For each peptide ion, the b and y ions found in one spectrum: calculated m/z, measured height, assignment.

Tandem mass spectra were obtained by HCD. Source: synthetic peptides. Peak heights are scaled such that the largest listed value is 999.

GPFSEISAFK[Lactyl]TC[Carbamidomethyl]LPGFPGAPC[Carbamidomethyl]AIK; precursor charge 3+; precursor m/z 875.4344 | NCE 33
147.113; 137 = y1
155.081; 999 = b2
260.197; 66 = y2
302.150; 559 = b3
331.234; 78 = y3
389.182; 167 = b4
509.263; 71 = y10++
518.225; 181 = b5
568.785; 96 = b10++
631.309; 289 = b6
716.376; 139 = y7
718.341; 139 = b7
789.378; 237 = b8
936.446; 317 = b9
997.497; 38 = y18++
1017.519; 231 = y10
1136.562; 192 = b10
1237.610; 82 = b11

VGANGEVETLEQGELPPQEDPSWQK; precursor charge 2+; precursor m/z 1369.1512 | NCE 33
528.241; 81 = b6
645.336; 363 = y5
760.362; 105 = y6
1114.516; 103 = y9
1211.569; 999 = y10

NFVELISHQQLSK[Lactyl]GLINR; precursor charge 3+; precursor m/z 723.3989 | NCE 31
175.119; 999 = y1
262.119; 771 = b2
289.162; 93 = y2
361.187; 218 = b3
402.246; 208 = y3
430.253; 146 = y7++
490.230; 205 = b4
515.330; 36 = y4
572.352; 329 = y5
603.314; 287 = b5
655.349; 120 = b11++
683.383; 116 = y11++
716.398; 108 = b6
726.900; 335 = y12++
772.468; 224 = y6
803.430; 38 = b7
839.984; 160 = y14++
859.500; 153 = y7
904.505; 311 = y15++
954.039; 244 = y16++
972.584; 211 = y8
1100.642; 312 = y9
1196.606; 137 = b10
1228.701; 235 = y10
1365.760; 62 = y11
1452.792; 46 = y12
1565.876; 24 = y13

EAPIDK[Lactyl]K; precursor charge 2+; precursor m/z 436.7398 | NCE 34
147.113; 147 = y1
201.087; 99 = b2
298.140; 11 = b3
336.700; 999 = y5++
347.229; 961 = y2
372.219; 6 = y6++
411.224; 5 = b4
462.256; 832 = y3
575.340; 675 = y4
672.393; 462 = y5
743.430; 11 = y6

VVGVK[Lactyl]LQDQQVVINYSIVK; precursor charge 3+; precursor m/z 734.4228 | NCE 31
147.113; 780 = y1
199.144; 543 = b2
246.181; 202 = y2
256.166; 270 = b3
278.179; 40 = b5++
355.234; 176 = b4
398.750; 30 = b7++
418.747; 42 = y7++
446.297; 171 = y4
468.282; 32 = y8++
555.350; 440 = b5
584.322; 138 = b10++
609.361; 101 = y5
633.856; 24 = b11++
668.434; 436 = b6
703.388; 18 = y12++
723.404; 534 = y6
796.493; 325 = b7
836.488; 670 = y7
911.520; 147 = b8
924.017; 14 = y15++
935.556; 999 = y8
1034.625; 408 = y9
1039.578; 163 = b9
1162.683; 174 = y10
1167.637; 137 = b10
1266.705; 19 = b11
1290.742; 44 = y11
1405.769; 15 = y12
1478.858; 10 = b13
1533.827; 21 = y13

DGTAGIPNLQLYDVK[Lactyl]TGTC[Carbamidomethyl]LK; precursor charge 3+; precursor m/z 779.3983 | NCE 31
147.113; 999 = y1
173.056; 192 = b2
260.197; 22 = y2
274.103; 105 = b3
345.140; 116 = b4
402.162; 300 = b5
515.246; 171 = b6
578.297; 38 = y5
679.344; 123 = y6
829.425; 37 = b15++
839.426; 53 = b9
968.016; 51 = y16++
996.527; 55 = y17++
1032.046; 293 = y18++
1080.568; 67 = b11
1082.570; 553 = y19++
1243.632; 14 = b12
1256.619; 81 = y10
1369.703; 131 = y11

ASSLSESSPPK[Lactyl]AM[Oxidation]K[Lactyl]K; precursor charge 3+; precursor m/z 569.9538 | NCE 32
147.113; 177 = y1
159.076; 249 = b2
246.108; 109 = b3
347.229; 66 = y2
359.193; 97 = b4
431.739; 240 = y6++
446.225; 3 = b5
480.265; 999 = y7++
494.264; 110 = y3
523.781; 9 = y8++
565.301; 225 = y4
567.297; 72 = y9++
575.267; 41 = b6
749.331; 69 = b8
765.417; 109 = y5
775.393; 28 = y13++
781.374; 3 = b14++
862.470; 349 = y6
959.523; 424 = y7
1046.555; 23 = y8
1133.587; 71 = y9
1143.553; 4 = b11
1262.630; 20 = y10
1349.662; 16 = y11